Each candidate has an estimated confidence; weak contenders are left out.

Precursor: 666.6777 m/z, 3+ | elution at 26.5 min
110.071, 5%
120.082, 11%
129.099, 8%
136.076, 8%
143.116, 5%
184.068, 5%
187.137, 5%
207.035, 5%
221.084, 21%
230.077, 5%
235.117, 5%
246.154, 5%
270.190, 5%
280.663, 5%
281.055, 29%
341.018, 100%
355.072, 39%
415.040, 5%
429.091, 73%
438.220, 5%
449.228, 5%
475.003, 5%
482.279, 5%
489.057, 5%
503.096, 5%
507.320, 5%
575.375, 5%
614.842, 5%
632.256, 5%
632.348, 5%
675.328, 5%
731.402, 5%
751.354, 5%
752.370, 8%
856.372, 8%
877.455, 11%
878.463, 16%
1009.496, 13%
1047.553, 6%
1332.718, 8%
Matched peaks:
  246.154 y2 +AR
  877.455 y8
  1047.553 y10 +GL
  235.117 b2 +HP
  751.354 b8
  280.663 y5-NH3(2+)
  110.071 H immonium
  120.082 F immonium
Ranked matches:
* HPLTGGGMTVGLNDAALFAR (90%)
Modifications: none
Chemical formula: C87H140N26O26S
Precursor mass error: -2.0 ppm
Bonds covered: 5 of 19
Observed mass: 1997.011 Da
Residues whose order the peaks leave open: H1-P2, L3-M8, T9-V10, G11-L12, N13-F18, A19-R20

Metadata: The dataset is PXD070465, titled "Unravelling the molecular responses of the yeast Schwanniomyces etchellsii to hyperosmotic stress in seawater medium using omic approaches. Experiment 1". Sample conditions: organism: Schwanniomyces etchellsii; strain: CECT 11406; material: yeast cells. Digested with trypsin. MS used: TripleTOF 6600+.